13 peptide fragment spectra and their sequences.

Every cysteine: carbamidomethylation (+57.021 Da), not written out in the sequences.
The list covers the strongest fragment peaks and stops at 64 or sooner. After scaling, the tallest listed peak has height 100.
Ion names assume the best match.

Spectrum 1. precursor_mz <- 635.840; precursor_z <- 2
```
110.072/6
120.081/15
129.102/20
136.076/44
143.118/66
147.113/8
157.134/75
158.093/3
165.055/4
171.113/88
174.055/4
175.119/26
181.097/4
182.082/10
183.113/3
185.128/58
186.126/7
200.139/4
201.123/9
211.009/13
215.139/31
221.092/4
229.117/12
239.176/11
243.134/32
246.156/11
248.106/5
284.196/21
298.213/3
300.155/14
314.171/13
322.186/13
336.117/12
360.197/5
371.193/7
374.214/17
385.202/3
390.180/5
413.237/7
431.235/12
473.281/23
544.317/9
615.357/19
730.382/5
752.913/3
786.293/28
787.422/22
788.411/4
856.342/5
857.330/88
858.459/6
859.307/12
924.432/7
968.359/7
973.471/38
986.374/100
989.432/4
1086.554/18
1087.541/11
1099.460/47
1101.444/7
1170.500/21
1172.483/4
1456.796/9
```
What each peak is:
mz,ion
157.134,a2
158.093,y1-NH3
175.119,y1
185.128,b2
298.213,b3
300.155,int LDA
360.197,y3
371.193,int DALA
385.202,y8-H2O++
413.237,b4
431.235,y4
544.317,y5
615.357,y6
730.382,y7
973.471,y10
1086.554,y11
First choice: AILDAGDALAGQR
Conf.: secure, 99%
Residues whose order the peaks leave open: A1-I2, A5-G6, G11-Q12

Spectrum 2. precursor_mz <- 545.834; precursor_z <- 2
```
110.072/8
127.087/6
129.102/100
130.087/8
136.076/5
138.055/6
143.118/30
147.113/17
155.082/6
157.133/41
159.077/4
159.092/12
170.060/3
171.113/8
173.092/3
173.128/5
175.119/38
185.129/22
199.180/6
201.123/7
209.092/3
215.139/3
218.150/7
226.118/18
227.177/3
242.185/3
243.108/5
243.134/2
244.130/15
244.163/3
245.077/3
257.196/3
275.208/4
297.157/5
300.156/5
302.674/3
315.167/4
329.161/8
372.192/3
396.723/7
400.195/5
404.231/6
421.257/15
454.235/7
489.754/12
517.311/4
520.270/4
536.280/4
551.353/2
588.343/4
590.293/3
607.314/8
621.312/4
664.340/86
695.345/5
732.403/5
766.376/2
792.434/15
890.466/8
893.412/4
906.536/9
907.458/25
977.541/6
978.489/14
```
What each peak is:
mz,ion
129.102,y1-H2O
130.087,y1-NH3
136.076,Y immonium
147.113,y1
157.133,a2
185.129,b2
257.196,y2-H2O
275.208,y2
551.353,y4
906.536,y7
First choice: LANQLYLKK
Conf.: probable, 95%
Residues whose order the peaks leave open: L1-A2, N3-L5, Y6-L7

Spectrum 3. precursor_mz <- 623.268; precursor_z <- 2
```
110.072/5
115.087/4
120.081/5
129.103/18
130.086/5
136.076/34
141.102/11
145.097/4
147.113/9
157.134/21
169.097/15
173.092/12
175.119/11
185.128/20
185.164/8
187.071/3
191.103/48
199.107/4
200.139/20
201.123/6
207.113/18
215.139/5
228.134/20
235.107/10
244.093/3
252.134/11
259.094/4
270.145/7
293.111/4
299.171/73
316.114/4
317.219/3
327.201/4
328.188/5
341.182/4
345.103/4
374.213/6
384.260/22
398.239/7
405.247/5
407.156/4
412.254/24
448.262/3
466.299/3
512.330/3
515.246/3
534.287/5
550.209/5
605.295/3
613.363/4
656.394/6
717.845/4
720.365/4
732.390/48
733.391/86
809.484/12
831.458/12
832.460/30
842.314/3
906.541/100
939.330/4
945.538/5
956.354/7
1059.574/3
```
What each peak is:
mz,ion
136.076,Y immonium
173.092,y2-H2O
191.103,y2
207.113,a2
235.107,b2
515.246,y5-H2O
550.209,b5
842.314,b7
939.330,b8-NH3
956.354,b8
First choice: YAGEEYENVTA
Conf.: secure, 99%
Residues whose order the peaks leave open: Y1-A2, G3-E5, Y6-E7, T10-A11

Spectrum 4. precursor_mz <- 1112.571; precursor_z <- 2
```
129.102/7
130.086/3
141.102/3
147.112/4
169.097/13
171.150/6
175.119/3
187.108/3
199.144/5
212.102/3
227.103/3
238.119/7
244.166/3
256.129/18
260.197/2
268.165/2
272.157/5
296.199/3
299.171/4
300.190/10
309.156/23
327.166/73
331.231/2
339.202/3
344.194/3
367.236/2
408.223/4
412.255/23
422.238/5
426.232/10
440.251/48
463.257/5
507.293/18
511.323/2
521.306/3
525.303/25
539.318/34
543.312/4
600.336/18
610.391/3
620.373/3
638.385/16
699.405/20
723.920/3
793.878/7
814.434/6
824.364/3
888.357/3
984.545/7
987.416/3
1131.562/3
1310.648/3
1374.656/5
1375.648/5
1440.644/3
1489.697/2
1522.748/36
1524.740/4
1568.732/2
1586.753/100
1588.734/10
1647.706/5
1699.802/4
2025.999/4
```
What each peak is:
mz,ion
129.102,y1-H2O
130.086,y1-NH3
141.102,int PA-CO
147.112,y1
169.097,int PA
171.150,a2
199.144,b2
238.119,int PAS-H2O
256.129,int PAS
260.197,y2
268.165,int VPA
296.199,b3
327.166,int PASA
331.231,y3
367.236,b4
440.251,int PASAI
507.293,b6-H2O
525.303,b6
543.312,y5
600.336,y6
610.391,a7
620.373,b7-H2O
638.385,b7
699.405,y7
793.878,y15++
814.434,y8
984.545,y10
1131.562,y11
1374.656,y13
1375.648,y13 iso1
1489.697,y14
1522.748,y15-CH4SO
1568.732,y15-H2O
1586.753,y15
1699.802,y16
2025.999,y20
First choice: VVPASAIPDGWM(+15.99)GLDVGPDAIK
Conf.: secure, 99%
Residues whose order the peaks leave open: S5-A6, G10-W11, G13-L14, P18-D19

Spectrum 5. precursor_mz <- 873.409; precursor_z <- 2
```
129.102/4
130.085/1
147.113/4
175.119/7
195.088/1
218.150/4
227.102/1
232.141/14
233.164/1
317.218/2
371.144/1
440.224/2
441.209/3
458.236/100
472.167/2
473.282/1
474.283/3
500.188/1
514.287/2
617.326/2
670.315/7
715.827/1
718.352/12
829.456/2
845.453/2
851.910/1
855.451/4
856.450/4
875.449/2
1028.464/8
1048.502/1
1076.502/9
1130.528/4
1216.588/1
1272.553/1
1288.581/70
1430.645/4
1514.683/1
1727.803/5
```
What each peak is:
mz,ion
175.119,y1
227.102,int EP
232.141,y2
233.164,a2
440.224,y4-H2O
441.209,y4-NH3
458.236,y4
474.283,b4
670.315,y6
718.352,b6
1028.464,y9
1048.502,a9
1076.502,b9
1288.581,b11
1514.683,b13
First choice: IFGREDTQEPDPEGR
Conf.: probable, 90%
Residues whose order the peaks leave open: I1-R4, E5-D6, T7-E9, P10-D11, P12-E13

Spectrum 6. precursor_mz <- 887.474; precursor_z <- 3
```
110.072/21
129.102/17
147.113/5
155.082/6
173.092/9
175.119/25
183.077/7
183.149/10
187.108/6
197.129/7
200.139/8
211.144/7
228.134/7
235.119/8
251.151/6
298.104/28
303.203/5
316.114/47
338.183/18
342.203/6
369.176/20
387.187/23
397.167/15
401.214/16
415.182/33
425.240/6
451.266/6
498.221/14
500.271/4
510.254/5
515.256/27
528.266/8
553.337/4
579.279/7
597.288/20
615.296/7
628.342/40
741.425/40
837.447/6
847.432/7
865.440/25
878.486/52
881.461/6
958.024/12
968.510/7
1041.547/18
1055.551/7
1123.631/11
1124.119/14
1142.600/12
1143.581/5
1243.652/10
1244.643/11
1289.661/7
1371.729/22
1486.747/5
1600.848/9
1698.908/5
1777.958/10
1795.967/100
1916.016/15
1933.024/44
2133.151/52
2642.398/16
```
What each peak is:
mz,ion
110.072,H immonium
173.092,a2
175.119,y1
183.077,b2-H2O
197.129,int PV
200.139,int IN-CO
228.134,int IN
235.119,int HP
251.151,int LH
298.104,b3-H2O
316.114,b3
338.183,int SLH
387.187,a4
397.167,b4-H2O
401.214,y3
415.182,b4
425.240,int PVLD
451.266,int ISLH
500.271,a5
510.254,b5-H2O
515.256,y4
528.266,b5
553.337,int PVLDK
597.288,b6-H2O
615.296,b6
628.342,y5
741.425,y6
837.447,a8
847.432,b8-H2O
865.440,b8
878.486,y7
881.461,parent-H2O+++
1041.547,y8
1123.631,y19++
1142.600,y9
1243.652,y10
1289.661,b12
1371.729,y11
1486.747,y12
1698.908,y14
1777.958,y15-H2O
1795.967,y15
1916.016,y16-NH3
1933.024,y16
2133.151,y18
First choice: EADVISLHPVLDKTTYHLINPER
Conf.: secure, 99%
Residues whose order the peaks leave open: E1-D3, V10-L11, P21-E22

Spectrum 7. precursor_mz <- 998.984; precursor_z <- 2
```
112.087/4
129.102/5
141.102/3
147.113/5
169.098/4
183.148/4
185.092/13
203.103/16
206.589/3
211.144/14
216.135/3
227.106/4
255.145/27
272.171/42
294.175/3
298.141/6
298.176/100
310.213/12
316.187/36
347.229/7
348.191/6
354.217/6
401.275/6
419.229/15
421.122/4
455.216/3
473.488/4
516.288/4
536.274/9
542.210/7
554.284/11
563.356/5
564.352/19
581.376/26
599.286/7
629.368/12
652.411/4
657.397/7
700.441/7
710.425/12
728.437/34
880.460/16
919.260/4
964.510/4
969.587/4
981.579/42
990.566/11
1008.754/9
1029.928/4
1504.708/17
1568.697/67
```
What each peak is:
mz,ion
129.102,y1-H2O
147.113,y1
185.092,b2-H2O
203.103,b2
298.141,int PAE
298.176,b3-H2O
316.187,b3
542.210,int PAEED
599.286,y5
880.460,y8
1504.708,y14-CH4SO
1568.697,y14
First choice: TTILPAEEDM(+15.99)PAIMSSFK
Conf.: probable, 90%
Residues whose order the peaks leave open: P5-M10, P11-I13, M14-F17

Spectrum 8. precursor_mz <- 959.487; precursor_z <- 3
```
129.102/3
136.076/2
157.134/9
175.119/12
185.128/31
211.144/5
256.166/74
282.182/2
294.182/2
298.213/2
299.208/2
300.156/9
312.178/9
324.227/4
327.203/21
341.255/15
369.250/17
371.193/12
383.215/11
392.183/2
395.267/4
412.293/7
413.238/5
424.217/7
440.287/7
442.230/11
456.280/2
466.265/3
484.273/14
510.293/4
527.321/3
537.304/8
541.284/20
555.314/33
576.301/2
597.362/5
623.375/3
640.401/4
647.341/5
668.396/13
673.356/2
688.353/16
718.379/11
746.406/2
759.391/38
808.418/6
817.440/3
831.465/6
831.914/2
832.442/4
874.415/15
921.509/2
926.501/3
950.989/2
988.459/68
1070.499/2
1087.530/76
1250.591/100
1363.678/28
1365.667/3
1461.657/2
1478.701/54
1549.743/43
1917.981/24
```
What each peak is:
mz,ion
129.102,y1-H2O
136.076,Y immonium
294.182,y2
371.193,b6++
688.353,y11++
808.418,b14++
926.501,b8
1087.530,b19-H2O++
1365.667,b23++
First choice: LRLNEDGKPYVTDNSNYIVDLYFK
Conf.: probable, 90%
Residues whose order the peaks leave open: L1-D6, G7-K8, P9-D13, S15-Y22

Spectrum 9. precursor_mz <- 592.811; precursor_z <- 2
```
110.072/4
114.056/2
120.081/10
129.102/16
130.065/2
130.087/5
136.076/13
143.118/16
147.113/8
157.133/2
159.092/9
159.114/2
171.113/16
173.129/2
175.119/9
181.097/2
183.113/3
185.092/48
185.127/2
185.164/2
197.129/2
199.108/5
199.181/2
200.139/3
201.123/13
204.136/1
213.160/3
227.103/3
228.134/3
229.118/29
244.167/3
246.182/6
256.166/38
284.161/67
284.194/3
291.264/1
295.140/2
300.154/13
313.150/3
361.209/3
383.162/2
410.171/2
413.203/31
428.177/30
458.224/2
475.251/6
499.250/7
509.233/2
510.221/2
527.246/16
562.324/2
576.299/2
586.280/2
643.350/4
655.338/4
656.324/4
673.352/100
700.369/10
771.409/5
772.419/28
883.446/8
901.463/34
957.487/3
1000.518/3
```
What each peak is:
mz,ion
114.056,b1
129.102,y1-H2O
130.087,y1-NH3
143.118,int AV-CO
147.113,y1
171.113,int AV
181.097,int PT-H2O
185.092,b2
197.129,int VP
199.108,int PT
201.123,int VE-CO
229.118,int VE
246.182,y2
256.166,a3
284.161,b3
295.140,int PTN-H2O
300.154,int AVE
313.150,int PTN
361.209,y3
413.203,b4
428.177,int PTND
458.224,y4-NH3
475.251,y4
527.246,int PTNDV
576.299,y5
655.338,y6-H2O
656.324,y6-NH3
673.352,y6
772.419,y7
883.446,y8-H2O
901.463,y8
First choice: (+42.01)-AAVEVPTNDVK
Conf.: secure, 99%
Residues whose order the peaks leave open: none

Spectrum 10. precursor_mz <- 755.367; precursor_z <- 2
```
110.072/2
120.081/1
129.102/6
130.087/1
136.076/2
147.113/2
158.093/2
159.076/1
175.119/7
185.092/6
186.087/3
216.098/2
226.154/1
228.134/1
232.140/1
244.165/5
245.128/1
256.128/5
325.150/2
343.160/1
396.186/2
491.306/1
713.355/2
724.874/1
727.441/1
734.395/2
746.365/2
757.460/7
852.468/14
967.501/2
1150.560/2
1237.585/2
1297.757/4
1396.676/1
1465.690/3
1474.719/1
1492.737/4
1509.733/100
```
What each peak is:
mz,ion
120.081,F immonium
158.093,y1-NH3
175.119,y1
185.092,b2
228.134,a3
256.128,b3
325.150,b4-H2O
343.160,b4
396.186,b5-H2O
734.395,y6-NH3
746.365,parent-H2O++
852.468,y7
967.501,y8
1150.560,y10-NH3
1237.585,y11-NH3
1396.676,y13
1509.733,parent
First choice: (+42.01)-AAASAEDTTATFRR
Conf.: secure, 99%
Residues whose order the peaks leave open: A5-E6, T8-R13

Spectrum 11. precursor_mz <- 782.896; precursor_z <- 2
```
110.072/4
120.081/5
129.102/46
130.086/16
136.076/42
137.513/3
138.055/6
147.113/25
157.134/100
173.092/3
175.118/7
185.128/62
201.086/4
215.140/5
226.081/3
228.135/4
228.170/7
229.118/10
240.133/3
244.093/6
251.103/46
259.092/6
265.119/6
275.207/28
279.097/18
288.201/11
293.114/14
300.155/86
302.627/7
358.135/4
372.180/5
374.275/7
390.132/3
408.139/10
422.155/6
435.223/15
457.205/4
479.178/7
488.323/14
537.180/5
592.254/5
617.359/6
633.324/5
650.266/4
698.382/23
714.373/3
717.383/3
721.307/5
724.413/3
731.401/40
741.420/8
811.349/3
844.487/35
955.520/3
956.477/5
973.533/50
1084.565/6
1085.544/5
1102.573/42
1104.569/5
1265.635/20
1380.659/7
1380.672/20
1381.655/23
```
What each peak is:
mz,ion
129.102,y1-H2O
130.086,y1-NH3
136.076,Y immonium
147.113,y1
157.134,a2
185.128,b2
226.081,int NE-H2O
228.135,int LN
228.170,int VK
229.118,int LD
244.093,int NE
251.103,int DY-CO
259.092,int EE
265.119,int YE-CO
275.207,y2
279.097,int DY
293.114,int YE
300.155,b3
358.135,int NEN
374.275,y3
390.132,int DYE-H2O
408.139,int DYE
422.155,int YEE
457.205,int NENV
488.323,y4
537.180,int DYEE
592.254,b5
617.359,y5
633.324,y10++
714.373,y6-NH3
721.307,b6
731.401,y6
844.487,y7
955.520,y8-H2O
973.533,y8
1084.565,y9-H2O
1085.544,y9-NH3
1102.573,y9
1265.635,y10
1380.659,y11
First choice: ALDYEELNENVKK
Conf.: secure, 99%
Residues whose order the peaks leave open: A1-L2

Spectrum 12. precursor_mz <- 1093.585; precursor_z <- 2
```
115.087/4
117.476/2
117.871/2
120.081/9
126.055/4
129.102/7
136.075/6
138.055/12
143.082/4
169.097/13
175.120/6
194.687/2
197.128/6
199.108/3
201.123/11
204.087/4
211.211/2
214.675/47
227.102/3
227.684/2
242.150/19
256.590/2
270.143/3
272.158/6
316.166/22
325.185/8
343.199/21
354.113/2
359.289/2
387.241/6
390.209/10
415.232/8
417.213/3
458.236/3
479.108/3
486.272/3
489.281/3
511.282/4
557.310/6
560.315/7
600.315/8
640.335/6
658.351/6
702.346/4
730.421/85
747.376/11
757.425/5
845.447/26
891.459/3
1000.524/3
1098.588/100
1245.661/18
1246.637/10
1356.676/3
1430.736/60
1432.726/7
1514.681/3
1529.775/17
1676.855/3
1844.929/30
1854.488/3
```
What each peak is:
mz,ion
115.087,a2
120.081,F immonium
143.082,b2
175.120,y1
242.150,b3
270.143,int TPA
272.158,int AVT
316.166,int PAF
325.185,b4-H2O
343.199,b4
390.209,y4
415.232,int PAFV
417.213,int TPAF
486.272,y5-NH3
511.282,b6
560.315,y6
600.315,int PAFVGQ
658.351,b7
730.421,y8
757.425,b8
First choice: AAVTPAFVGQFPGVNGLGISGAR
Conf.: probable, 90%
Residues whose order the peaks leave open: P5-A6, G9-N15, G16-L17, G18-I19, S20-A22

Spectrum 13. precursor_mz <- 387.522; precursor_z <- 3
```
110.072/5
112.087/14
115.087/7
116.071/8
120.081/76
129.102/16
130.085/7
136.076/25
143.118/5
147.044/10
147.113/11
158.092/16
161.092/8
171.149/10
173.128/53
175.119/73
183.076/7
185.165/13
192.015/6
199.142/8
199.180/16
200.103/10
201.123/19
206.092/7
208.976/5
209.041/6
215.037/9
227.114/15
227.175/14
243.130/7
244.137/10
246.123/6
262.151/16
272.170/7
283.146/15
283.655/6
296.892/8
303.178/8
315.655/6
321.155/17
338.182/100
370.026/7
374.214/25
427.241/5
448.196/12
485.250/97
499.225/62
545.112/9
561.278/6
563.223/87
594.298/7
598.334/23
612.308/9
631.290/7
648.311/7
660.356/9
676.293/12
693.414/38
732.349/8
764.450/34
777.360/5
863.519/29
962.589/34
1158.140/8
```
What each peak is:
mz,ion
112.087,R-NH3 immonium
120.081,F immonium
136.076,Y immonium
158.092,y1-NH3
175.119,y1
227.114,b2-NH3
243.130,y3++
244.137,b2
321.155,y2-NH3
338.182,y2
448.196,b4
485.250,y3
499.225,b5-CH4SO
563.223,b5
598.334,y4
612.308,b6-CH4SO
First choice: SRM(+15.99)GDLFYR
Conf.: secure, 99%
Residues whose order the peaks leave open: S1-R2, M3-G4

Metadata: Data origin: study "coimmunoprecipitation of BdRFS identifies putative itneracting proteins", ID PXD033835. The sample was sourced from Brachypodium distachyon. Digestion enzyme: trypsin. Mass spectrometer: Q Exactive HF. Where isotope peaks gave a fragment's charge, it was converted to its singly charged m/z.